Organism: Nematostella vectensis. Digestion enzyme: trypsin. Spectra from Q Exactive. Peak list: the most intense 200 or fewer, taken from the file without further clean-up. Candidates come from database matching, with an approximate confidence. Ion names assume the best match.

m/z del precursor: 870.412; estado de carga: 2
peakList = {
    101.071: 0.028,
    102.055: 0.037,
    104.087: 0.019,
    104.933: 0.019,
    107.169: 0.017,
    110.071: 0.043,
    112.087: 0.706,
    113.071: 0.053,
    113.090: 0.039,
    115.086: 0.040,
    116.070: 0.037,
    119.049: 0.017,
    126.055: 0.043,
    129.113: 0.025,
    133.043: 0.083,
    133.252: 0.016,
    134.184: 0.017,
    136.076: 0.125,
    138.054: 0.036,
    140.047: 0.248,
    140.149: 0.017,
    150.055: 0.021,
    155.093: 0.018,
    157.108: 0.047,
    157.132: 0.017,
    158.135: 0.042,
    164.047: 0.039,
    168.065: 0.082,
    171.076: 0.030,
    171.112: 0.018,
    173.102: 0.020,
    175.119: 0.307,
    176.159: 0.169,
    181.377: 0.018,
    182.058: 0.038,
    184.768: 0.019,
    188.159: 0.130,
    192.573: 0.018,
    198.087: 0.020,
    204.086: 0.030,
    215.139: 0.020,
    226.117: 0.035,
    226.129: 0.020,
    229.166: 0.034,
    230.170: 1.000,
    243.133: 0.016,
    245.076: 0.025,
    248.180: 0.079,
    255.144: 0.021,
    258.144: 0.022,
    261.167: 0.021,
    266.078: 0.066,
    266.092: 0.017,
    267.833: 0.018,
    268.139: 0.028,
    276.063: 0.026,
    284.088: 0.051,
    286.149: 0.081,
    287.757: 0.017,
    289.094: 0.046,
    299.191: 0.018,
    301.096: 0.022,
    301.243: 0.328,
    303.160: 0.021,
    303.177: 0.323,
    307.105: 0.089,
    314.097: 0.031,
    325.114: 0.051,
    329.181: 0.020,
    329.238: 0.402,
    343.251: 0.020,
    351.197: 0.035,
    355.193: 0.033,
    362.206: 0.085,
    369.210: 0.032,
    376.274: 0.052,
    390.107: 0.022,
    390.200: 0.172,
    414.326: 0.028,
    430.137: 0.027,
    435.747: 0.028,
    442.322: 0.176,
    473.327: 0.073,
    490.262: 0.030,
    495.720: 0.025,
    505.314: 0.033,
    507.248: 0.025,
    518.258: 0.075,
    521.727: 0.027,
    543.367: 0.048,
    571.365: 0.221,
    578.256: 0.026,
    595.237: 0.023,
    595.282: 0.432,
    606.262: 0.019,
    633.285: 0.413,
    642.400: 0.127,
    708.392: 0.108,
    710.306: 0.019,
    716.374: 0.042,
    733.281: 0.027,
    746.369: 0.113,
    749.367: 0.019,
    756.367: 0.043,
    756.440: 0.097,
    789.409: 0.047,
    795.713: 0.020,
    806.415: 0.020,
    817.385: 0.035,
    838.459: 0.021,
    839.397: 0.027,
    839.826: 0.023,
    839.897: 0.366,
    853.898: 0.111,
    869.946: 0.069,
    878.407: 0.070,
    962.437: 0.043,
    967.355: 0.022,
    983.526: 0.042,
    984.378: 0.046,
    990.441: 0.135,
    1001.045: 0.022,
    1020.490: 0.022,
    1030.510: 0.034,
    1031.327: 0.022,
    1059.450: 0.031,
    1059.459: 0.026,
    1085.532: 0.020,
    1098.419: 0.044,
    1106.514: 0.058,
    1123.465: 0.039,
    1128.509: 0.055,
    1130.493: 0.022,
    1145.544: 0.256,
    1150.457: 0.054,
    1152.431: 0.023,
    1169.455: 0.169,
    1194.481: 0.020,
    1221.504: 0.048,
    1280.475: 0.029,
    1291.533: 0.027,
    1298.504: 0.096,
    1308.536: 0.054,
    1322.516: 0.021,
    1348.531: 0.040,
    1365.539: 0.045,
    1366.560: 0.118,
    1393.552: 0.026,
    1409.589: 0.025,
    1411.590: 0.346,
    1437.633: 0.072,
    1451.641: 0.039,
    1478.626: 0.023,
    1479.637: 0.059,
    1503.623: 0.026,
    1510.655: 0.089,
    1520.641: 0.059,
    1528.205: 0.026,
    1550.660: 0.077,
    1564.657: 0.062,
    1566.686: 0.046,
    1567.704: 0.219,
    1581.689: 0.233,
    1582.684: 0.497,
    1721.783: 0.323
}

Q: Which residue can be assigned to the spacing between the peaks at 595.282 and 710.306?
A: Here the gap is 115.024, a match for aspartate (D) with its residue mass of 115.027.

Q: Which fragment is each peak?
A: 101.071 immonium Q, 102.055 immonium E, 112.087 immonium R-NH3, 113.090 immonium R-NH3 M+1, 129.113 immonium R, 133.043 immonium C(cam), 136.076 immonium Y, 157.108 y1-H2O, 175.119 y1, 230.170 intact tag, 286.149 y2-NH3, 301.243 a1, 303.177 y2, 329.238 b1, 390.107 internal NC[Carbamidomethyl]D, 414.326 a2, 442.322 b2, 543.367 a3, 571.365 b3, 578.256 y4-NH3, 595.282 y4, 642.400 b4, 710.306 y5, 756.440 b5, 967.355 y7-NH3, 984.378 y7, 1030.510 b7, 1098.419 y8, 1128.509 b8-NH3, 1145.544 b8, 1152.431 y9-NH3, 1169.455 y9, 1298.504 y10, 1411.590 y11

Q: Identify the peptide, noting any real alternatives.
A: [TMT6plex]-VLEANNC[Carbamidomethyl]DYEQR
Confidence in the match: 99%
Not ruled out: none in contention

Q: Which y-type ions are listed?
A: y1, y2, y4, y5, y7, y8, y9, y10 and y11.

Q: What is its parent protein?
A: MAP/microtubule affinity-regulating kinase 3 (NEMVEDRAFT_v1g139527, A7SZV3), residues 581 to 592.

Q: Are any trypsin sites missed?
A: No.